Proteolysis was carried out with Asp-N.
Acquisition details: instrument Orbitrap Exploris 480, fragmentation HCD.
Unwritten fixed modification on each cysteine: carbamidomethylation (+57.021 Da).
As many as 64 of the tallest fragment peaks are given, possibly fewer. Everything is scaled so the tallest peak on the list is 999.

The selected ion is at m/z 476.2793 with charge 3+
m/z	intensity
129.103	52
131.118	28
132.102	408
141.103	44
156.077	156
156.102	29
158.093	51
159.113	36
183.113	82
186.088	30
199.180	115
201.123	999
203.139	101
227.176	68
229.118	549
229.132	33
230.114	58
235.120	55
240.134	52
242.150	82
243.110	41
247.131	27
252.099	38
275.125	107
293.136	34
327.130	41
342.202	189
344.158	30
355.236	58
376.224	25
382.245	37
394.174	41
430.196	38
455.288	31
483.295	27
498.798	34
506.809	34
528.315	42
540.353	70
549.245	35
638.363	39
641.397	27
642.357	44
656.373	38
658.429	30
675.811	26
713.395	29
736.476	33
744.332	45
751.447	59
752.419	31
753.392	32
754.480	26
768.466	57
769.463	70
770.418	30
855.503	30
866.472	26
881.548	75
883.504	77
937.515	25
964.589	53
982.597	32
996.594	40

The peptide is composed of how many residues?
13 residues long.

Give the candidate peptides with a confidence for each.
DLILQKGITQNAL
Reliability: confident

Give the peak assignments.
y1 132.102
internal NA-CO 158.093
internal NA 186.088
internal LI-CO 199.180
a2 201.123
y2 203.139
internal LI 227.176
b2 229.118
internal TQ 230.114
internal LQ 242.150
internal QN 243.110
b3 342.202
internal TQN 344.158
internal ILQ 355.236
b7-NH3++ 376.224
b4 455.288
b7 768.466
b8 881.548
b9-H2O 964.589
b9 982.597

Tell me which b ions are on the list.
b2, b3, b4, b7, b8 and b9.

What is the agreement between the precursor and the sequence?
Calc. m/z 476.2803, error -2.1 ppm.

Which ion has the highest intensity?
The signal at m/z 201.123 corresponds to a2, namely the first 2 residues (DL), charge 1+, minus CO.